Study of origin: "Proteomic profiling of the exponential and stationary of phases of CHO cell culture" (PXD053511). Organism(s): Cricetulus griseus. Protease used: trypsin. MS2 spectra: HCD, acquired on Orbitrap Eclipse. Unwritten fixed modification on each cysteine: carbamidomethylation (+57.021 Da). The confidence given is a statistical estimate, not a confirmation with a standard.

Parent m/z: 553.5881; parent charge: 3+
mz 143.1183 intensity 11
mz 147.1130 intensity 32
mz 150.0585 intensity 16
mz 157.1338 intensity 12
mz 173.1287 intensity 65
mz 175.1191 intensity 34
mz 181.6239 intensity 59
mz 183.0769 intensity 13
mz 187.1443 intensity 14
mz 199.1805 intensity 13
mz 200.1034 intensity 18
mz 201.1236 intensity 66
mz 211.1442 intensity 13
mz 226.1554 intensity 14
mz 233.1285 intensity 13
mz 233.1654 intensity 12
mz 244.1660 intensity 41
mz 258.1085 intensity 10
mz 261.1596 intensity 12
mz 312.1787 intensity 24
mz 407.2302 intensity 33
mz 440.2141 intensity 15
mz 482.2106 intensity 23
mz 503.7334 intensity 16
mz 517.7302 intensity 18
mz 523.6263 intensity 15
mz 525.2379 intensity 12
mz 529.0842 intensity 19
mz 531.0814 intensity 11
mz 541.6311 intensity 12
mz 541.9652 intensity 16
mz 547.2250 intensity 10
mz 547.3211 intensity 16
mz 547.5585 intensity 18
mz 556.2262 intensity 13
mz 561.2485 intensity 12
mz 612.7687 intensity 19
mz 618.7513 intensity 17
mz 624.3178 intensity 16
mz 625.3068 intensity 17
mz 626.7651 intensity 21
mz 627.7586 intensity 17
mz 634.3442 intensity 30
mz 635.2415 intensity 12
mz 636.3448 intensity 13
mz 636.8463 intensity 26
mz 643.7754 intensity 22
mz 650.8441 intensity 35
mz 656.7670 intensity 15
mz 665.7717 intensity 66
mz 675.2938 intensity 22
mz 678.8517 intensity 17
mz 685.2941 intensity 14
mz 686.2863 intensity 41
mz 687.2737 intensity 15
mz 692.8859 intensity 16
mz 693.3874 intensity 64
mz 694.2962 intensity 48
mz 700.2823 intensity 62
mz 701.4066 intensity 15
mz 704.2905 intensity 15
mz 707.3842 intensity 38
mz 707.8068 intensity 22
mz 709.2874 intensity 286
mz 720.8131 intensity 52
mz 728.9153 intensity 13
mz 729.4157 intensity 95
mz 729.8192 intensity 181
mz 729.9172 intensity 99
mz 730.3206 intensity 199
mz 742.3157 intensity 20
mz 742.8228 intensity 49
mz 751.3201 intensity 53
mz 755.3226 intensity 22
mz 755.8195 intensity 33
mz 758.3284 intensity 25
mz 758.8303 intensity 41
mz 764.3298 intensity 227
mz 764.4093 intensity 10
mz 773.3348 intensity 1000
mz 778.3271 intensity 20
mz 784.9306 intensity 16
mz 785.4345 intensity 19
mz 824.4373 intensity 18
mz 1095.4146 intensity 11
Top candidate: ISATSIFFESMPYK and a calcium ion in place of two protons (+37.947 Da), position not fixed by the fragments - very likely
Marked peaks: 147.1130 = y(1); 407.2302 = y(3); 625.3068 = y(5); 643.7754 = y(10)^2; 694.2962 = y(11)^2; 729.8192 = y(12)^2; 773.3348 = y(13)^2; 201.1236 = b(2); 685.2941 = y(11)-H2O^2; 720.8131 = y(12)-H2O^2; 764.3298 = y(13)-H2O^2; 173.1287 = a(2); 244.1660 = a(3); 233.1654 = IF-CO internal; 261.1596 = IF internal; 730.3206 = y(12)^2 iso1